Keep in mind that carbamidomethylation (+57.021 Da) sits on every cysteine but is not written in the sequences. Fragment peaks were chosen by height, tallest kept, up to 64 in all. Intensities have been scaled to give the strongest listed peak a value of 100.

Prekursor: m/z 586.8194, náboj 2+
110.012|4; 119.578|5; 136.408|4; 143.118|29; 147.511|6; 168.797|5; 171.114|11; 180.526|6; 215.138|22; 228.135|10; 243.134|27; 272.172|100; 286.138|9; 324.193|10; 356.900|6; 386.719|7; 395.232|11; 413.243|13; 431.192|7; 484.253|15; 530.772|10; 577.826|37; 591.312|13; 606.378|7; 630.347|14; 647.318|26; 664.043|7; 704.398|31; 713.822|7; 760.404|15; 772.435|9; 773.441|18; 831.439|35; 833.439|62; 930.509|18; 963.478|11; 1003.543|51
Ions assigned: 143.118 -> VA-CO internal, 171.114 -> VA internal, 215.138 -> a2+, 243.134 -> b2+, 272.172 -> y2+, 324.193 -> b3-H2O+, 395.232 -> b4-H2O+, 413.243 -> b4+, 484.253 -> y4+, 647.318 -> y5+, 760.404 -> y6+, 831.439 -> y7+, 930.509 -> y8+
ID: ELVALYPDPR
Estimated confidence: firm
Formula: C54H85N13O16 | Calculated mass: 1171.6237 Da | Mass error: +0.4 ppm | Intensity explained: 49% | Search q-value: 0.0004 | Protein's organism: Ferrimicrobium acidiphilum | Neutral mass: 1171.624 Da | Peptide ends: one end was not made by the enzyme | Order not shown by the fragments: E1-L2, P7-D8, P9-R10

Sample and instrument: The sample derives from Ferrimicrobium acidiphilum DSM 19497. The protease used was trypsin. Data were collected with HCD fragmentation on Orbitrap Fusion.